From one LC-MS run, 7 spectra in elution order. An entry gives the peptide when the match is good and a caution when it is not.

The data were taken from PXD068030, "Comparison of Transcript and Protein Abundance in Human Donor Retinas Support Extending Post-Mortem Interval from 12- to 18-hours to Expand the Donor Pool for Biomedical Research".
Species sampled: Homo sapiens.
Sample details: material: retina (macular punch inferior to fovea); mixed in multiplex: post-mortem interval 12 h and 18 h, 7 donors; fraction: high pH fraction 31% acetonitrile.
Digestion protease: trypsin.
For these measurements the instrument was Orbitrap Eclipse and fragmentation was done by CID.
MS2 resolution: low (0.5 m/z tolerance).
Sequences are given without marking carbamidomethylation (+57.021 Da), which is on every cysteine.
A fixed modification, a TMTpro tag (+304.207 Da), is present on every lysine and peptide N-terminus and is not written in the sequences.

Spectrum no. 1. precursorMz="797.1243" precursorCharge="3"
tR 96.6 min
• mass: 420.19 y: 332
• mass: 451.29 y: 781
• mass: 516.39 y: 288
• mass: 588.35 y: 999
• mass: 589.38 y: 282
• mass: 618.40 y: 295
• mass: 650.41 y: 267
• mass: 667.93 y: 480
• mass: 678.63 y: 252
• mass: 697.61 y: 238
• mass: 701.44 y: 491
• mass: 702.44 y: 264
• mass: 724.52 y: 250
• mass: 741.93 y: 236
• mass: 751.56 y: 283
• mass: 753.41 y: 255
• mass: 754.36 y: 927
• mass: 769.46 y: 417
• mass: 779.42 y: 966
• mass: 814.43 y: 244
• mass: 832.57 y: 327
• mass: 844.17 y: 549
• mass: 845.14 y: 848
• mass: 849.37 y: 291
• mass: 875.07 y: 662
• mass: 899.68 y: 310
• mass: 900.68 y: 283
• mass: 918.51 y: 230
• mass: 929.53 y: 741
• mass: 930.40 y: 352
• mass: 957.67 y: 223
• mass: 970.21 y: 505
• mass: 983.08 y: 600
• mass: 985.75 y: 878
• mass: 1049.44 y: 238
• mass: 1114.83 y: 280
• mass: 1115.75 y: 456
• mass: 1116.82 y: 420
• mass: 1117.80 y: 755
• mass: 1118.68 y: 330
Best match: N[Deamidated]GDGSLSIGEVLQLLHK
Certainty: probable
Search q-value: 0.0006 | Order taken from the database: G2-D3, G4-L6, S7-I8, G9-E10
Ion assignments:
• mass: 420.19 y: 332 ann: b1
• mass: 451.29 y: 781 ann: y1
• mass: 516.39 y: 288 ann: b8-H2O++
• mass: 588.35 y: 999 ann: y2
• mass: 589.38 y: 282 ann: y2 isotope
• mass: 618.40 y: 295 ann: b10++
• mass: 650.41 y: 267 ann: unassigned
• mass: 667.93 y: 480 ann: b11++
• mass: 678.63 y: 252 ann: unassigned
• mass: 697.61 y: 238 ann: unassigned
• mass: 701.44 y: 491 ann: y3
• mass: 702.44 y: 264 ann: y3 isotope
• mass: 724.52 y: 250 ann: b12++
• mass: 741.93 y: 236 ann: unassigned
• mass: 751.56 y: 283 ann: unassigned
• mass: 753.41 y: 255 ann: unassigned
• mass: 754.36 y: 927 ann: unassigned
• mass: 769.46 y: 417 ann: unassigned
• mass: 779.42 y: 966 ann: b13-H2O++
• mass: 814.43 y: 244 ann: y4
• mass: 832.57 y: 327 ann: unassigned
• mass: 844.17 y: 549 ann: unassigned
• mass: 845.14 y: 848 ann: b14++
• mass: 849.37 y: 291 ann: b6
• mass: 875.07 y: 662 ann: unassigned
• mass: 899.68 y: 310 ann: y14++
• mass: 900.68 y: 283 ann: unassigned
• mass: 918.51 y: 230 ann: b7-H2O
• mass: 929.53 y: 741 ann: unassigned
• mass: 930.40 y: 352 ann: unassigned
• mass: 957.67 y: 223 ann: unassigned
• mass: 970.21 y: 505 ann: b16++
• mass: 983.08 y: 600 ann: unassigned
• mass: 985.75 y: 878 ann: y16++
• mass: 1049.44 y: 238 ann: b8
• mass: 1114.83 y: 280 ann: unassigned
• mass: 1115.75 y: 456 ann: unassigned
• mass: 1116.82 y: 420 ann: unassigned
• mass: 1117.80 y: 755 ann: unassigned
• mass: 1118.68 y: 330 ann: unassigned

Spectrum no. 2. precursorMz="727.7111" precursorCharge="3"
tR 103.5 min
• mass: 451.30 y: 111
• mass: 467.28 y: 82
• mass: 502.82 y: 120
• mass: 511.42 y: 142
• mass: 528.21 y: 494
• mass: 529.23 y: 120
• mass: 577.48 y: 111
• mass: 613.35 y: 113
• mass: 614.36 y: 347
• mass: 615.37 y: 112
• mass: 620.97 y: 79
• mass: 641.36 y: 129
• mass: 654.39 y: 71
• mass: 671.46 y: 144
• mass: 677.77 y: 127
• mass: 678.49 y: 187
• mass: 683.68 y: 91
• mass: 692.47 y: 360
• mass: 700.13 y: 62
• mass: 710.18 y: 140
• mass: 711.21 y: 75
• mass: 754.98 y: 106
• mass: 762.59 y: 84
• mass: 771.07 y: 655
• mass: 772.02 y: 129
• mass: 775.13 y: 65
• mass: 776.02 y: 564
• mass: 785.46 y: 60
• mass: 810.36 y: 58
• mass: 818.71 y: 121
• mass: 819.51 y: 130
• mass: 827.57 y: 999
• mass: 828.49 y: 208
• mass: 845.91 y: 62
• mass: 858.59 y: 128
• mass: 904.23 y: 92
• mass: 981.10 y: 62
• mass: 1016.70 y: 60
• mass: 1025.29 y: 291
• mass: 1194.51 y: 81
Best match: LSSDTTLMSNWLPLNAN
Certainty: possible
Ion assignments:
• mass: 451.30 y: 111 ann: unassigned
• mass: 467.28 y: 82 ann: unassigned
• mass: 502.82 y: 120 ann: unassigned
• mass: 511.42 y: 142 ann: unassigned
• mass: 528.21 y: 494 ann: y5
• mass: 529.23 y: 120 ann: y5 isotope
• mass: 577.48 y: 111 ann: b8++
• mass: 613.35 y: 113 ann: unassigned
• mass: 614.36 y: 347 ann: unassigned
• mass: 615.37 y: 112 ann: unassigned
• mass: 620.97 y: 79 ann: b9++
• mass: 641.36 y: 129 ann: y6
• mass: 654.39 y: 71 ann: unassigned
• mass: 671.46 y: 144 ann: unassigned
• mass: 677.77 y: 127 ann: b10++
• mass: 678.49 y: 187 ann: unassigned
• mass: 683.68 y: 91 ann: unassigned
• mass: 692.47 y: 360 ann: unassigned
• mass: 700.13 y: 62 ann: unassigned
• mass: 710.18 y: 140 ann: unassigned
• mass: 711.21 y: 75 ann: unassigned
• mass: 754.98 y: 106 ann: unassigned
• mass: 762.59 y: 84 ann: unassigned
• mass: 771.07 y: 655 ann: b11++
• mass: 772.02 y: 129 ann: unassigned
• mass: 775.13 y: 65 ann: unassigned
• mass: 776.02 y: 564 ann: unassigned
• mass: 785.46 y: 60 ann: unassigned
• mass: 810.36 y: 58 ann: y7-NH3
• mass: 818.71 y: 121 ann: b12-H2O++
• mass: 819.51 y: 130 ann: unassigned
• mass: 827.57 y: 999 ann: y7 or b12++
• mass: 828.49 y: 208 ann: unassigned
• mass: 845.91 y: 62 ann: unassigned
• mass: 858.59 y: 128 ann: unassigned
• mass: 904.23 y: 92 ann: unassigned
• mass: 981.10 y: 62 ann: unassigned
• mass: 1016.70 y: 60 ann: unassigned
• mass: 1025.29 y: 291 ann: b16++
• mass: 1194.51 y: 81 ann: unassigned

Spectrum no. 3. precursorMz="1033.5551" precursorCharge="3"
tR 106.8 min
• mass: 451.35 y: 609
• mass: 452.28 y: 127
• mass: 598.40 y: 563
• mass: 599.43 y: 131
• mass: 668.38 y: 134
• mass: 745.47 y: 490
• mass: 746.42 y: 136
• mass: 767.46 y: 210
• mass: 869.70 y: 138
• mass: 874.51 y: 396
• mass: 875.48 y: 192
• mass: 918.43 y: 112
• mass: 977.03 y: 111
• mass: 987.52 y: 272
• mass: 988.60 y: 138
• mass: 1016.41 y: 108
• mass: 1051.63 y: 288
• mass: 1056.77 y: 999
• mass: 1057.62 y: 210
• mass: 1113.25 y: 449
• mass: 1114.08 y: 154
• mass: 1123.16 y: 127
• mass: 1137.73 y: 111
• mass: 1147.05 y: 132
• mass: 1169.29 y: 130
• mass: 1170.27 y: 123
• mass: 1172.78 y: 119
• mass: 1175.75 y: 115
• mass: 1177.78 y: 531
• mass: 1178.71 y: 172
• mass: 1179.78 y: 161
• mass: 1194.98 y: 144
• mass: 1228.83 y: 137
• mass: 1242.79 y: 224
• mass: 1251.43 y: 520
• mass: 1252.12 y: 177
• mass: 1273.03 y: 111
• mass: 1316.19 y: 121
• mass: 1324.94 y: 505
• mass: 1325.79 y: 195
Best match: TVYVGNLN[Deamidated]SQTTTADQLLEFFK
Certainty: possible
Alternative assignments: TVYVGNLNSQ[Deamidated]TTTADQLLEFFK [unlikely]; TVYVGN[Deamidated]LNSQTTTADQLLEFFK [unlikely]
Ion assignments, taking the likeliest candidate:
• mass: 451.35 y: 609 ann: y1
• mass: 452.28 y: 127 ann: y1 isotope
• mass: 598.40 y: 563 ann: y2
• mass: 599.43 y: 131 ann: y2 isotope
• mass: 668.38 y: 134 ann: b3
• mass: 745.47 y: 490 ann: y3
• mass: 746.42 y: 136 ann: y3 isotope
• mass: 767.46 y: 210 ann: b4
• mass: 869.70 y: 138 ann: b14-H2O++
• mass: 874.51 y: 396 ann: y4
• mass: 875.48 y: 192 ann: y4 isotope
• mass: 918.43 y: 112 ann: unassigned
• mass: 977.03 y: 111 ann: unassigned
• mass: 987.52 y: 272 ann: y5
• mass: 988.60 y: 138 ann: y5 isotope
• mass: 1016.41 y: 108 ann: unassigned
• mass: 1051.63 y: 288 ann: b7
• mass: 1056.77 y: 999 ann: b17++
• mass: 1057.62 y: 210 ann: unassigned
• mass: 1113.25 y: 449 ann: b18++
• mass: 1114.08 y: 154 ann: unassigned
• mass: 1123.16 y: 127 ann: unassigned
• mass: 1137.73 y: 111 ann: unassigned
• mass: 1147.05 y: 132 ann: unassigned
• mass: 1169.29 y: 130 ann: unassigned
• mass: 1170.27 y: 123 ann: unassigned
• mass: 1172.78 y: 119 ann: unassigned
• mass: 1175.75 y: 115 ann: unassigned
• mass: 1177.78 y: 531 ann: b19++
• mass: 1178.71 y: 172 ann: unassigned
• mass: 1179.78 y: 161 ann: unassigned
• mass: 1194.98 y: 144 ann: unassigned
• mass: 1228.83 y: 137 ann: y7
• mass: 1242.79 y: 224 ann: unassigned
• mass: 1251.43 y: 520 ann: b20++
• mass: 1252.12 y: 177 ann: unassigned
• mass: 1273.03 y: 111 ann: unassigned
• mass: 1316.19 y: 121 ann: unassigned
• mass: 1324.94 y: 505 ann: b21++
• mass: 1325.79 y: 195 ann: unassigned

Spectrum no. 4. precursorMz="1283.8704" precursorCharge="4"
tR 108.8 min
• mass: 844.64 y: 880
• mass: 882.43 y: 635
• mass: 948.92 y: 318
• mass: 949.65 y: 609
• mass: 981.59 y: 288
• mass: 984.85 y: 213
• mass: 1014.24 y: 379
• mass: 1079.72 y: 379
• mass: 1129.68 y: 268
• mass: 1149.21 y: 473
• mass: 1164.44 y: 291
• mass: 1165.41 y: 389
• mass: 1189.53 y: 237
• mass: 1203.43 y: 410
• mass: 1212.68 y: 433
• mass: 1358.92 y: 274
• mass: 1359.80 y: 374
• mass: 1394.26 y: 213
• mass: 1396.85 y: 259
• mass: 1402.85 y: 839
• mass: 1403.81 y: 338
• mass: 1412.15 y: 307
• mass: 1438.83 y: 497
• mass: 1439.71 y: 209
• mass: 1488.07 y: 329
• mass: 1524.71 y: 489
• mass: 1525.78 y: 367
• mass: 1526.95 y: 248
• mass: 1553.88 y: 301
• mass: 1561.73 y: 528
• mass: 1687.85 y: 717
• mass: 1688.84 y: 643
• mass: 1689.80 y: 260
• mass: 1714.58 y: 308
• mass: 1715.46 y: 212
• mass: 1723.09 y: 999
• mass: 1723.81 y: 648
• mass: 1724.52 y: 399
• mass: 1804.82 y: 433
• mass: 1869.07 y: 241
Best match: VVTCMDWSLQYPELMVASYNNNEDAPHEPDGVALVWNMK picked at isotope +1
Certainty: possible
Alternative assignments: VVTCMDWSLQYPELMVASYNN[Deamidated]NEDAPHEPDGVALVWNMK [unlikely]; VVTCMDWSLQYPELMVASYN[Deamidated]NNEDAPHEPDGVALVWNMK [unlikely]; VVTCMDWSLQYPELMVASYNNN[Deamidated]EDAPHEPDGVALVWNMK [unlikely]
Ion assignments, taking the likeliest candidate:
• mass: 844.64 y: 880 ann: unassigned
• mass: 882.43 y: 635 ann: y4
• mass: 948.92 y: 318 ann: unassigned
• mass: 949.65 y: 609 ann: unassigned
• mass: 981.59 y: 288 ann: y5
• mass: 984.85 y: 213 ann: y15++
• mass: 1014.24 y: 379 ann: unassigned
• mass: 1079.72 y: 379 ann: unassigned
• mass: 1129.68 y: 268 ann: unassigned
• mass: 1149.21 y: 473 ann: y28+++
• mass: 1164.44 y: 291 ann: b17++
• mass: 1165.41 y: 389 ann: y7
• mass: 1189.53 y: 237 ann: unassigned
• mass: 1203.43 y: 410 ann: y29+++
• mass: 1212.68 y: 433 ann: unassigned
• mass: 1358.92 y: 274 ann: y21++
• mass: 1359.80 y: 374 ann: unassigned
• mass: 1394.26 y: 213 ann: unassigned
• mass: 1396.85 y: 259 ann: b9
• mass: 1402.85 y: 839 ann: y22++
• mass: 1403.81 y: 338 ann: unassigned
• mass: 1412.15 y: 307 ann: unassigned
• mass: 1438.83 y: 497 ann: unassigned
• mass: 1439.71 y: 209 ann: unassigned
• mass: 1488.07 y: 329 ann: y24++
• mass: 1524.71 y: 489 ann: b10
• mass: 1525.78 y: 367 ann: b10 isotope
• mass: 1526.95 y: 248 ann: unassigned
• mass: 1553.88 y: 301 ann: unassigned
• mass: 1561.73 y: 528 ann: unassigned
• mass: 1687.85 y: 717 ann: b11
• mass: 1688.84 y: 643 ann: b11 isotope
• mass: 1689.80 y: 260 ann: unassigned
• mass: 1714.58 y: 308 ann: unassigned
• mass: 1715.46 y: 212 ann: unassigned
• mass: 1723.09 y: 999 ann: y28++
• mass: 1723.81 y: 648 ann: unassigned
• mass: 1724.52 y: 399 ann: unassigned
• mass: 1804.82 y: 433 ann: y29++
• mass: 1869.07 y: 241 ann: unassigned

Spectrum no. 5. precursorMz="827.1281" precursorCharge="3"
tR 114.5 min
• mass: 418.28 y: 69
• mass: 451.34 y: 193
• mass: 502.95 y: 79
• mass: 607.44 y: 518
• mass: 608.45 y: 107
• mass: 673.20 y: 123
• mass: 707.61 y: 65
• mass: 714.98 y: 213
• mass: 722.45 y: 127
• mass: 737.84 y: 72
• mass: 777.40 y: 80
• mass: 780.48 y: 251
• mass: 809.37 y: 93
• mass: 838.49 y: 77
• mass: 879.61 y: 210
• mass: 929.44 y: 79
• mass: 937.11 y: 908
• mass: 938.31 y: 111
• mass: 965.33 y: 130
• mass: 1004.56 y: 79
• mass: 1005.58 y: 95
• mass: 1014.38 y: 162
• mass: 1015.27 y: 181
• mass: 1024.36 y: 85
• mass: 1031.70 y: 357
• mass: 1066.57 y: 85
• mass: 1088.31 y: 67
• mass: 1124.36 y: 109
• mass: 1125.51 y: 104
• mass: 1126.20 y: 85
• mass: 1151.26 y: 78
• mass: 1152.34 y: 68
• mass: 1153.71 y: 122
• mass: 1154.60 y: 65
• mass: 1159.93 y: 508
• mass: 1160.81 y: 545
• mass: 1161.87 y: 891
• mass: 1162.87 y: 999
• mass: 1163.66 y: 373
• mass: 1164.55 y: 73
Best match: no reliable match

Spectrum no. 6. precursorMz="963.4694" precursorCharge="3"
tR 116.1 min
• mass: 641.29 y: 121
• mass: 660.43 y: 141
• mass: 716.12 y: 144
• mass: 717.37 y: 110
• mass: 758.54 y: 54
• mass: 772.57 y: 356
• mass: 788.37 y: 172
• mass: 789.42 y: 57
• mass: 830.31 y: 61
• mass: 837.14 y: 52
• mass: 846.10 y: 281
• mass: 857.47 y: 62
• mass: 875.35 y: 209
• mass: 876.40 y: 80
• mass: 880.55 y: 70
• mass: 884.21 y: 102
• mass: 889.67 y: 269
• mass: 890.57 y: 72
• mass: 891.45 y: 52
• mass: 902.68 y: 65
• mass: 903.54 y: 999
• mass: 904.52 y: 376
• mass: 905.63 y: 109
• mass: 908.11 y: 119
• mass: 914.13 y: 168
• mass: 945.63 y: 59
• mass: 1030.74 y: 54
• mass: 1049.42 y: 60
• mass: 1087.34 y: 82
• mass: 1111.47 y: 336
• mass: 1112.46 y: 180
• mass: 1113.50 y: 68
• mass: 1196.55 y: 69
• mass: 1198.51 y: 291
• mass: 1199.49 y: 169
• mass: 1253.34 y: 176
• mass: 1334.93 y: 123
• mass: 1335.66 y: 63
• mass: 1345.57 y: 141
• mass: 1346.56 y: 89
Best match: EIIGWPGGSGDGIFSPGGAISNMYAM
Certainty: probable
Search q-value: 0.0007 | Order taken from the database: E1-I3, P6-I13, P16-A19, S21-M23, A25-M26
Ion assignments:
• mass: 641.29 y: 121 ann: unassigned
• mass: 660.43 y: 141 ann: b3
• mass: 716.12 y: 144 ann: y6 or b12++
• mass: 717.37 y: 110 ann: b4
• mass: 758.54 y: 54 ann: unassigned
• mass: 772.57 y: 356 ann: b13++
• mass: 788.37 y: 172 ann: unassigned
• mass: 789.42 y: 57 ann: unassigned
• mass: 830.31 y: 61 ann: unassigned
• mass: 837.14 y: 52 ann: b14-H2O++
• mass: 846.10 y: 281 ann: b14++
• mass: 857.47 y: 62 ann: unassigned
• mass: 875.35 y: 209 ann: unassigned
• mass: 876.40 y: 80 ann: unassigned
• mass: 880.55 y: 70 ann: b15-H2O++
• mass: 884.21 y: 102 ann: unassigned
• mass: 889.67 y: 269 ann: b15++
• mass: 890.57 y: 72 ann: unassigned
• mass: 891.45 y: 52 ann: unassigned
• mass: 902.68 y: 65 ann: unassigned
• mass: 903.54 y: 999 ann: b5
• mass: 904.52 y: 376 ann: b5 isotope
• mass: 905.63 y: 109 ann: unassigned
• mass: 908.11 y: 119 ann: unassigned
• mass: 914.13 y: 168 ann: unassigned
• mass: 945.63 y: 59 ann: unassigned
• mass: 1030.74 y: 54 ann: b19++
• mass: 1049.42 y: 60 ann: unassigned
• mass: 1087.34 y: 82 ann: b20++
• mass: 1111.47 y: 336 ann: y11
• mass: 1112.46 y: 180 ann: y11 isotope
• mass: 1113.50 y: 68 ann: unassigned
• mass: 1196.55 y: 69 ann: unassigned
• mass: 1198.51 y: 291 ann: y12
• mass: 1199.49 y: 169 ann: y12 isotope
• mass: 1253.34 y: 176 ann: b23++
• mass: 1334.93 y: 123 ann: b24++
• mass: 1335.66 y: 63 ann: unassigned
• mass: 1345.57 y: 141 ann: y13
• mass: 1346.56 y: 89 ann: y13 isotope

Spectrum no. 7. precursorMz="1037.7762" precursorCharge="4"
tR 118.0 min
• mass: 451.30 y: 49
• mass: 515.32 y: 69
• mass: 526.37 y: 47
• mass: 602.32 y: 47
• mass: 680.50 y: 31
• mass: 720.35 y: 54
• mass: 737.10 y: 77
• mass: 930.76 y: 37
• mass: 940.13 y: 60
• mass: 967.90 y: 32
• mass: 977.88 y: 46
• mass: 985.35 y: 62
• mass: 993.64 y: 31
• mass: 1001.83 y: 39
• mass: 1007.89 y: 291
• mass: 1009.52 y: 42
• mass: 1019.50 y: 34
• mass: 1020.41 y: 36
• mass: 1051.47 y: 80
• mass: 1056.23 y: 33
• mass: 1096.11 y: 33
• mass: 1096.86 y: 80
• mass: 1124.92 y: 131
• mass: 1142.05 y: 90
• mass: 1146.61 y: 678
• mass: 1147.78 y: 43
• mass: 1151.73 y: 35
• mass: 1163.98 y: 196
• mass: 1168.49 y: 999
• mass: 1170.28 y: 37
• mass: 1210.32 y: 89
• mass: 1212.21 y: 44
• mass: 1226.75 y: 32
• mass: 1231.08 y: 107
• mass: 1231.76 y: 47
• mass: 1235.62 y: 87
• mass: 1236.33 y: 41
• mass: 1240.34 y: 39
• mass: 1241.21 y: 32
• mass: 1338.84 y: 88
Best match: NN[Deamidated]WPPLPSNFPVGPCFYQDFSVDIPVEFQK
Certainty: unlikely
Alternative assignments: N[Deamidated]NWPPLPSNFPVGPCFYQDFSVDIPVEFQK [unlikely]; NNWPPLPSN[Deamidated]FPVGPCFYQDFSVDIPVEFQK [unlikely]; NNWPPLPSNFPVGPCFYQDFSVDIPVEFQK picked at isotope +1 [unlikely]
Ion assignments, taking the likeliest candidate:
• mass: 451.30 y: 49 ann: y1
• mass: 515.32 y: 69 ann: unassigned
• mass: 526.37 y: 47 ann: y6++
• mass: 602.32 y: 47 ann: unassigned
• mass: 680.50 y: 31 ann: unassigned
• mass: 720.35 y: 54 ann: b3
• mass: 737.10 y: 77 ann: unassigned
• mass: 930.76 y: 37 ann: unassigned
• mass: 940.13 y: 60 ann: unassigned
• mass: 967.90 y: 32 ann: unassigned
• mass: 977.88 y: 46 ann: unassigned
• mass: 985.35 y: 62 ann: unassigned
• mass: 993.64 y: 31 ann: unassigned
• mass: 1001.83 y: 39 ann: unassigned
• mass: 1007.89 y: 291 ann: unassigned
• mass: 1009.52 y: 42 ann: b6-H2O
• mass: 1019.50 y: 34 ann: unassigned
• mass: 1020.41 y: 36 ann: unassigned
• mass: 1051.47 y: 80 ann: y6
• mass: 1056.23 y: 33 ann: unassigned
• mass: 1096.11 y: 33 ann: unassigned
• mass: 1096.86 y: 80 ann: unassigned
• mass: 1124.92 y: 131 ann: unassigned
• mass: 1142.05 y: 90 ann: unassigned
• mass: 1146.61 y: 678 ann: y7-H2O or b17++
• mass: 1147.78 y: 43 ann: unassigned
• mass: 1151.73 y: 35 ann: unassigned
• mass: 1163.98 y: 196 ann: y16++
• mass: 1168.49 y: 999 ann: unassigned
• mass: 1170.28 y: 37 ann: unassigned
• mass: 1210.32 y: 89 ann: unassigned
• mass: 1212.21 y: 44 ann: y17++
• mass: 1226.75 y: 32 ann: unassigned
• mass: 1231.08 y: 107 ann: unassigned
• mass: 1231.76 y: 47 ann: unassigned
• mass: 1235.62 y: 87 ann: unassigned
• mass: 1236.33 y: 41 ann: unassigned
• mass: 1240.34 y: 39 ann: unassigned
• mass: 1241.21 y: 32 ann: unassigned
• mass: 1338.84 y: 88 ann: y20++